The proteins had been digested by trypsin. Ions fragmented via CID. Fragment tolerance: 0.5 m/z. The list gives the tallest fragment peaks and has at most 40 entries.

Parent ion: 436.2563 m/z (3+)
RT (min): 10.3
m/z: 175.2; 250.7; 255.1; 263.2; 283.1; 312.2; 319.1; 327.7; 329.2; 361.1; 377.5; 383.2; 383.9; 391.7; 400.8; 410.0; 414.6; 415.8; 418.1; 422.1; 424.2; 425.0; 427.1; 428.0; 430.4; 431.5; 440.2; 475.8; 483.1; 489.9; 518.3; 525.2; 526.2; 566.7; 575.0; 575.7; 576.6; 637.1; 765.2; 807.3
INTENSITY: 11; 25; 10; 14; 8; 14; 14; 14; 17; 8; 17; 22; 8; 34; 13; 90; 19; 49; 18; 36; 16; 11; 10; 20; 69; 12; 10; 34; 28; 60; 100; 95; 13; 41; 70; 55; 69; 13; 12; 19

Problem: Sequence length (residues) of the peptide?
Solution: 10 residues long.

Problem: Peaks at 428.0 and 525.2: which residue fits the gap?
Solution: Peak-to-peak difference 97.2; matches proline (P), residue mass 97.1.

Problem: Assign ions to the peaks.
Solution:
- y1, 175.2
- y3, 329.2
- y4, 428.0
- y5, 525.2
- y5++, 263.2
- y8, 807.3
- b2++, 250.7
- b5++, 391.7
- b6++, 440.2
- b7++, 489.9
- b8++, 518.3
- b9++, 566.7
- y4-H2O, 410.0
- b2-NH3, 483.1
- p-H2O+++, 430.4
- y5 13C, 526.2

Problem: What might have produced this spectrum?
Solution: (+229.16)-NRPGQPVGPR [high]

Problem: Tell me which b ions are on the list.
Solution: b2, b5, b6, b7, b8 and b9.

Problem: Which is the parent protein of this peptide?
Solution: Polyglutamylase complex subunit TTLL1 (Ttll1, Q91V51), residues 398 to 407.

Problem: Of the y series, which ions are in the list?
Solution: y1, y3, y4, y5 and y8.